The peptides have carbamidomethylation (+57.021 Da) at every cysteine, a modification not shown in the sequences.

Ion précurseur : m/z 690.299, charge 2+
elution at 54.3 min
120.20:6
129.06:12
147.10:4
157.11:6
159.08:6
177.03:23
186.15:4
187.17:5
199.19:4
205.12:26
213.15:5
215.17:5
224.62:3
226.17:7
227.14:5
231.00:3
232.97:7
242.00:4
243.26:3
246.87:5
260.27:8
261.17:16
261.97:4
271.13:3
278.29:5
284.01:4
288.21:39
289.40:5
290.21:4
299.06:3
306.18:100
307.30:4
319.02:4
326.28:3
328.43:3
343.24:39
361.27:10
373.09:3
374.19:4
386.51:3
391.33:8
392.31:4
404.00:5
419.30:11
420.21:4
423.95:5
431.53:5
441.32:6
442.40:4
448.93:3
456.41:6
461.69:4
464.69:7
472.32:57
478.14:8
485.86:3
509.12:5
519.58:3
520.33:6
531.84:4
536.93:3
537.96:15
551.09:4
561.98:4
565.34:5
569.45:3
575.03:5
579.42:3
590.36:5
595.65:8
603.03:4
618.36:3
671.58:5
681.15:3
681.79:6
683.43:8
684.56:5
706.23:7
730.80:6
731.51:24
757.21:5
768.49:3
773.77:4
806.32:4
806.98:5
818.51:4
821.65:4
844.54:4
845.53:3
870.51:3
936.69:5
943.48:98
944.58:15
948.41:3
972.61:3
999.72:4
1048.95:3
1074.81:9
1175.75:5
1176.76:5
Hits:
1. GFTMPDSGYYNK, 99%
Chemical formula: C62H86N14O20S
Calculated mass: 1378.5864 Da
Intensity explained: 52%
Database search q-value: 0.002
Measured neutral mass: 1378.583 Da
Matched peaks: b3 at 306.18 | y8 at 943.48 | y8 2+ at 472.32 | b3-H2O at 288.21 | b2 at 205.12 | y6 at 731.51 | a2 at 177.03 | y2 at 261.17 | y9 2+ at 537.96 | y8 isotope at 944.58 | y1-H2O at 129.06 | b4-H2O at 419.30 | imm(F) at 120.20 | b2-H2O at 187.17 | a3 at 278.29 | y1 at 147.10

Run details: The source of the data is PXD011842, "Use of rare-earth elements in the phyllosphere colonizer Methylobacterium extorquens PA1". Origin (species): Methylorubrum extorquens PA1. Conditions of this sample: strain: PA1; material: bacterial cells. Proteins were digested with trypsin. Fragmentation: HCD; instrument: Orbitrap Fusion. Low-resolution MS/MS; allow 0.5 m/z on fragment masses.